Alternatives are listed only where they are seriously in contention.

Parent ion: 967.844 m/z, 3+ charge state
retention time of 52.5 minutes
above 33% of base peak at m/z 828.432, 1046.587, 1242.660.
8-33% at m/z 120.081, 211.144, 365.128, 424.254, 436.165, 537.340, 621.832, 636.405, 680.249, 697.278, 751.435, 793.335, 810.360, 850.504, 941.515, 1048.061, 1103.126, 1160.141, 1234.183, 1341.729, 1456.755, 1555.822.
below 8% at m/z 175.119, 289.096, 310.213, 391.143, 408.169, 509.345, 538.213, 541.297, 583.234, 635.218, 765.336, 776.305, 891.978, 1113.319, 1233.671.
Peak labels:
| m/z | ion |
|---|---|
| 175.119 | y1 +R |
| 828.432 | y7 |
| 941.515 | y8 +L |
| 1242.660 | y11 +PGF |
| 621.832 | y11++ |
| 1341.729 | y12 +V |
| 1456.755 | y13 +D |
| 1555.822 | y14 +V |
| 891.978 | y16++ +NL |
| 1046.587 | y19++ +PLV |
| 1103.126 | y20++ +I |
| 1160.141 | y21++ +N |
| 1233.671 | y22++ +F |
| 365.128 | b3 +FCN |
| 436.165 | b4 +A |
| 583.234 | b5 +F |
| 697.278 | b6 +N |
| 810.360 | b7 +I |
| 680.249 | b6-NH3 |
| 793.335 | b7-NH3 |
| 408.169 | a4 |
| 211.144 | int. IP |
| 289.096 | int. CNA |
| 310.213 | int. PLV |
| 424.254 | int. PLVN |
| 537.340 | int. PLVNL |
| 636.405 | int. PLVNLV |
| 120.081 | Imm-F |
| 1234.183 | y22++ 13C |
Hits:
  FCNAFNIPLVNLVDVPGFLPGKNQER	0.99
Chemical formula: C133H205N35O36S
Theoretical neutral mass: 2900.5007 Da
Explained intensity: 84%
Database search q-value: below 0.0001
Taxon: Akkermansia muciniphila
Stretches of unproven order: F1-N3, P8-V10, N11-L12, P16-F18, P20-E25

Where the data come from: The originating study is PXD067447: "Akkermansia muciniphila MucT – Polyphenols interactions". Organism(s): Akkermansia muciniphila ATCC BAA-835. Sample details: strain: MucT (ATCC BAA-835); material: cells; medium: basal medium; treatment: vehicle control; time: 12 h. The proteins were cleaved with trypsin. The measurements used Orbitrap Exploris 480 as the mass spectrometer and HCD for fragmentation.